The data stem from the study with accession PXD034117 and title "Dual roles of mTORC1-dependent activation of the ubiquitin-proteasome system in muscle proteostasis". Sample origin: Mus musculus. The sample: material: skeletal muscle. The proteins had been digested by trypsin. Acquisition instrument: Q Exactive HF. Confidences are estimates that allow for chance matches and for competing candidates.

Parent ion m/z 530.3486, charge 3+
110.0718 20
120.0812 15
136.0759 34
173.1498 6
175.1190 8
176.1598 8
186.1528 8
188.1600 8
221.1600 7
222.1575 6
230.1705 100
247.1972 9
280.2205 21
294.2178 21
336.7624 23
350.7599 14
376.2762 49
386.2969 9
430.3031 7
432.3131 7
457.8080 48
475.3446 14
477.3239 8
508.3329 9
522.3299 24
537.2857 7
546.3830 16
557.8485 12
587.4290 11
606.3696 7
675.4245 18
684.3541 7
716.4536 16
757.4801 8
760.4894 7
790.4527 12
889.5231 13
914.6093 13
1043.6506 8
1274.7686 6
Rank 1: [+229.1629]-K[+229.1629]IVDEAVK[+229.1629]
Assignment confidence: 99%
Next best: nothing close
Elemental formula: C64[13C]12H132N13[15N]3O19; Theoretical neutral mass: 1588.0168 Da; Backbone bonds with an ion: 7 of 7; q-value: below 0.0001; Source protein: Acetyl-coenzyme A synthetase 2-like, mitochondrial (Acss1, Q99NB1); Protein positions: 226-233; Species: Mus musculus; Neutral mass: 1588.024 Da; Order not shown by the fragments: none
Annotated peaks:
* 376.28 = y1
* 475.34 = y2
* 546.38 = y3
* 675.42 = y4
* 790.45 = y5
* 889.52 = y6
* 587.43 = b1
* 294.22 = b1(2+)
* 350.76 = b2(2+)
* 914.61 = b4
* 457.81 = b4(2+)
* 1043.65 = b5
* 522.33 = b5(2+)
* 557.85 = b6(2+)
* 230.17 = cleaved tag